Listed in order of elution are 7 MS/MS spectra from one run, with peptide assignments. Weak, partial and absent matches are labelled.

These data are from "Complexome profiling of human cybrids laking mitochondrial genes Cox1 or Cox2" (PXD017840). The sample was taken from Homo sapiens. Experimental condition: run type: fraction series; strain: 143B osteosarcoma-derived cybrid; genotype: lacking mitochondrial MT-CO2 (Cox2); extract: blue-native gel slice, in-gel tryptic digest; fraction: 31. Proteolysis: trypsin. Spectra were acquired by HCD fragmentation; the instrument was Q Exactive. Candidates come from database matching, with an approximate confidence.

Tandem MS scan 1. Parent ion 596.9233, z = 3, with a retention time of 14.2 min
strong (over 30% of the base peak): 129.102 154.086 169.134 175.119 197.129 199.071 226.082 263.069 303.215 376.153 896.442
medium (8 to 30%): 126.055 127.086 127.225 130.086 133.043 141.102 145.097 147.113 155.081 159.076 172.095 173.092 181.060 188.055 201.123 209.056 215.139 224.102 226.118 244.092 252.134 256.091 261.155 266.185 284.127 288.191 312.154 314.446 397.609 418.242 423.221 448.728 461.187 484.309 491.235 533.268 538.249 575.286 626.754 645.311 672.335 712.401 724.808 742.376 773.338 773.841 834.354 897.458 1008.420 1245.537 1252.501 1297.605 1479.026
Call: ENPPVEDSSD(cam)EDDKR (low); alternatively ENPPVEDSSDE(cam)DDKR (very low)
The peaks do not settle the modification site.
Annotation under the best match:
175.119 y1
226.082 b2-H2O
244.092 b2
303.215 y2
418.242 y3
423.221 PPVE internal
533.268 y4
538.249 PPVED internal
626.754 y10++
724.808 y12++
773.338 y13++
773.841 y13++ M+1
834.354 y6
1008.420 y8
1252.501 y10

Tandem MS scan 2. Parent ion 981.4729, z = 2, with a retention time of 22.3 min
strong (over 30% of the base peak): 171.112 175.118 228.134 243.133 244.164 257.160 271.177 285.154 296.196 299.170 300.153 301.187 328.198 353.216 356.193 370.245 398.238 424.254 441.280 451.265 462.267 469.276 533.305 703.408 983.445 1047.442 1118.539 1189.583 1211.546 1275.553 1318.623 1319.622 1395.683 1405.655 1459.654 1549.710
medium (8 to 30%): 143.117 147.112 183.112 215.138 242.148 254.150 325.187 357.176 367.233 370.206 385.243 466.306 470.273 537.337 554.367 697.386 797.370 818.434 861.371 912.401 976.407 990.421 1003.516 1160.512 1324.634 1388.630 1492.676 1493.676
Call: LEGLGSSEADQD(cam)GLASTVR (very low); alternatively LEGLGSSEAD(cam)QDGLASTVR (very low)
The peaks do not settle the modification site.
Annotation under the best match:
175.118 y1
215.138 a2
228.134 GLG internal
242.148 GLA internal
243.133 b2
257.160 y2-NH3
300.153 b3
357.176 EGLG internal
462.267 y4
533.305 y5
703.408 y7
1003.516 y9
1118.539 y10
1189.583 y11
1318.623 y12
1319.622 y12 M+1
1388.630 y13-NH3
1405.655 y13
1492.676 y14
1493.676 y14 M+1
1549.710 y15

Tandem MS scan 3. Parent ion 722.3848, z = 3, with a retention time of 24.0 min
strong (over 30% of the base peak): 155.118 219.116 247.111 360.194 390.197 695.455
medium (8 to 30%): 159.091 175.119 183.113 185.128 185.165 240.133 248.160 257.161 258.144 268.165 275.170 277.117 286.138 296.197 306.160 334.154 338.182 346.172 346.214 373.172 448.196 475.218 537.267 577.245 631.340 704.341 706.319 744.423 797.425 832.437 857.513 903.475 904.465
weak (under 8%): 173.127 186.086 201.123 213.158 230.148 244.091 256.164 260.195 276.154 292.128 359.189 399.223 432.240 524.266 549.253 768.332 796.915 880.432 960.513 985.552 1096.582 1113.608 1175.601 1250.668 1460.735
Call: M(ox)VLAAAGGVEHQQLLD(cam)LAQK (fairly high)
From protein: Cytochrome b-c1 complex subunit 1, mitochondrial (UQCRC1, P31930)
Organism: Homo sapiens
Annotation:
183.113 b2-CH4SO
186.086 AGG internal
219.116 a2
230.148 y4++
247.111 b2
256.164 LAA internal
257.161 y2-H2O
258.144 y2-NH3
275.170 y2
286.138 GVE internal
296.197 b3-CH4SO
360.194 b3
399.223 LLD(cam) internal
631.340 y5
744.423 y6
796.915 y14++
832.437 y15++
857.513 y7
903.475 y17++
985.552 y8
1096.582 y9-NH3
1113.608 y9
1250.668 y10

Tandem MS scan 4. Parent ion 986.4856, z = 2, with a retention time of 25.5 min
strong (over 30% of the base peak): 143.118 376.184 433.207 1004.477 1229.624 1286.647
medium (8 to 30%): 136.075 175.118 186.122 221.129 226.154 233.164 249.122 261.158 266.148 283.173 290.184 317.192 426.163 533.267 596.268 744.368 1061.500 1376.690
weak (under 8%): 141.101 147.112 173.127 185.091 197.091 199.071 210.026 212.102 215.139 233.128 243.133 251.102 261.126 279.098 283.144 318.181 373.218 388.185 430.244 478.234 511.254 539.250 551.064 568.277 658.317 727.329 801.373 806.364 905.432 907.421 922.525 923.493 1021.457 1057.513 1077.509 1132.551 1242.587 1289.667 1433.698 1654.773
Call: (cam)-LFDYFPKPYPNSEAAR (medium); alternatively LFD(cam)YFPKPYPNSEAAR (very low)
The peaks do not settle the modification site.
Annotation under the best match:
136.075 imm Y
143.118 a1
175.118 y1
212.102 PN internal
226.154 PK internal
251.102 DY-CO internal
279.098 DY internal
290.184 a2
317.192 y3
318.181 b2
426.163 FDY internal
433.207 b3
533.267 y5
568.277 a4
596.268 b4
727.329 y7-NH3
744.368 y7
907.421 y8
1004.477 y9
1229.624 y11
1376.690 y12
1654.773 y14

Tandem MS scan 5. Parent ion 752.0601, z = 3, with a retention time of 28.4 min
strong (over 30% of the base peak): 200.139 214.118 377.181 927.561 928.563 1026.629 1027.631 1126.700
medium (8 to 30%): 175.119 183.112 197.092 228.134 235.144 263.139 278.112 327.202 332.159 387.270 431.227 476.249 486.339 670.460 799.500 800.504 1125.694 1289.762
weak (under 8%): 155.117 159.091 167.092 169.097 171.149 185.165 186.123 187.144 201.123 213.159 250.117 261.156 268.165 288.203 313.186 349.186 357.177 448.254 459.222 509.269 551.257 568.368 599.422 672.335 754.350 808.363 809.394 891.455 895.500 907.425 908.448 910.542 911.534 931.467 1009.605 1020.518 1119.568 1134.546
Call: NLVEQH(cam)IQDIVVHYTFNK (very low); alternatively NLVE(cam)QHIQDIVVHYTFNK (very low)
The peaks do not settle the modification site.
Annotation under the best match:
200.139 a2
228.134 b2
261.156 y2
327.202 b3
509.269 y4
672.335 y5
809.394 y6
891.455 b7
908.448 y7
1134.546 b9

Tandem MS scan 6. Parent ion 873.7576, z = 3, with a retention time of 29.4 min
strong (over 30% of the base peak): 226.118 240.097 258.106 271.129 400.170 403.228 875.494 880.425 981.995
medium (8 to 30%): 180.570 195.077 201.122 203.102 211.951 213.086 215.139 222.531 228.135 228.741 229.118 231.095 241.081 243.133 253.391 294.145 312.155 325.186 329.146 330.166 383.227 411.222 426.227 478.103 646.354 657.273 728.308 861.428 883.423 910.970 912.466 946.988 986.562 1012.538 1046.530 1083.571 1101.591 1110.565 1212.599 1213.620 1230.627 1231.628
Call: (fo)-EIEQEAAVELSQLRDPQHDLDR (low)
Annotation:
201.122 LS internal
213.086 DP internal
226.118 PQ internal
229.118 VE internal
240.097 EQ-H2O internal
243.133 a2
258.106 EQ internal
271.129 b2
312.155 ELS-H2O internal
329.146 QEA internal
330.166 ELS internal
400.170 b3
403.228 y3
657.273 b5
728.308 b6
861.428 y14++
880.425 y7
910.970 y15++
981.995 y17++
1046.530 y18++
1110.565 y19++
1231.628 y21++

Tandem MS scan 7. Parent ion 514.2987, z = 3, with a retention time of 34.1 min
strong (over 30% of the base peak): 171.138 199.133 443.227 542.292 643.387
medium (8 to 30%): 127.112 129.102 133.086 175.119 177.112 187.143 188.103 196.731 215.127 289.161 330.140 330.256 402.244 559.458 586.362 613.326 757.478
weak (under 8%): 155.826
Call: (cam)-SANLVAATLGAILNR (medium)
Annotation:
175.119 y1
188.103 a2
289.161 y2
330.140 b3
402.244 y3
443.227 b4
542.292 b5
586.362 y5
613.326 b6
643.387 y6